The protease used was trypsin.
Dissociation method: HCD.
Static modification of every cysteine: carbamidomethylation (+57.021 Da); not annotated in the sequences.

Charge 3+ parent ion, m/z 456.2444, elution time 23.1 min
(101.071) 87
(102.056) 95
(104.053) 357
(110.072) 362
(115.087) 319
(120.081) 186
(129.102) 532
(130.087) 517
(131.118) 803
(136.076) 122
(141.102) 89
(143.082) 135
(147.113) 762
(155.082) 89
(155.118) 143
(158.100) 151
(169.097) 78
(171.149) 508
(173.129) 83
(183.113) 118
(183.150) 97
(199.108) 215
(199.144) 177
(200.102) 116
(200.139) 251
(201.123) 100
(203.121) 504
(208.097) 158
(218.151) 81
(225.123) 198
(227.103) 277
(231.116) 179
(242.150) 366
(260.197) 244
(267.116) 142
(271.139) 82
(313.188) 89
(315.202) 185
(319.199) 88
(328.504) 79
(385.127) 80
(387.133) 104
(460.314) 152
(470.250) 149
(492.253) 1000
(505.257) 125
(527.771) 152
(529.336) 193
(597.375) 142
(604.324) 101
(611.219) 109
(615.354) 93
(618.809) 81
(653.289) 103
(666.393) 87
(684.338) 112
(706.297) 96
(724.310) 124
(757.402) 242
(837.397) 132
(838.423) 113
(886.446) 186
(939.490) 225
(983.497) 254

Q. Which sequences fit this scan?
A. {"LQAAPECHSLLK": "99%"}

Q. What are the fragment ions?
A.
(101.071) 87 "Imm-Q"
(102.056) 95 "Imm-E"
(104.053) 357 "?"
(110.072) 362 "Imm-H"
(115.087) 319 "?"
(120.081) 186 "?"
(129.102) 532 "y1-18"
(130.087) 517 "y1-17"
(131.118) 803 "?"
(136.076) 122 "?"
(141.102) 89 "?"
(143.082) 135 "?"
(147.113) 762 "y1"
(155.082) 89 "?"
(155.118) 143 "?"
(158.100) 151 "?"
(169.097) 78 "?"
(171.149) 508 "?"
(173.129) 83 "?"
(183.113) 118 "?"
(183.150) 97 "?"
(199.108) 215 "?"
(199.144) 177 "?"
(200.102) 116 "?"
(200.139) 251 "?"
(201.123) 100 "?"
(203.121) 504 "?"
(208.097) 158 "?"
(218.151) 81 "?"
(225.123) 198 "b2-17"
(227.103) 277 "?"
(231.116) 179 "?"
(242.150) 366 "b2"
(260.197) 244 "y2"
(267.116) 142 "?"
(271.139) 82 "int. QAA"
(313.188) 89 "b3"
(315.202) 185 "?"
(319.199) 88 "?"
(328.504) 79 "?"
(385.127) 80 "int. CHS"
(387.133) 104 "int. PEC"
(460.314) 152 "y4"
(470.250) 149 "?"
(492.253) 1000 "y8^2+"
(505.257) 125 "?"
(527.771) 152 "y9^2+"
(529.336) 193 "?"
(597.375) 142 "y5"
(604.324) 101 "?"
(611.219) 109 "?"
(615.354) 93 "?"
(618.809) 81 "y11-17^2+"
(653.289) 103 "?"
(666.393) 87 "?"
(684.338) 112 "?"
(706.297) 96 "?"
(724.310) 124 "int. PECHSL"
(757.402) 242 "y6"
(837.397) 132 "?"
(838.423) 113 "?"
(886.446) 186 "y7"
(939.490) 225 "?"
(983.497) 254 "y8"
Looks chimeric with: VVMVTGDHPITAK, charge 3, m/z 456.58; its peaks: b2 (199.144); y2 (218.151); y3 (319.199); y5 (529.336); y6 (666.393); y9 (939.490)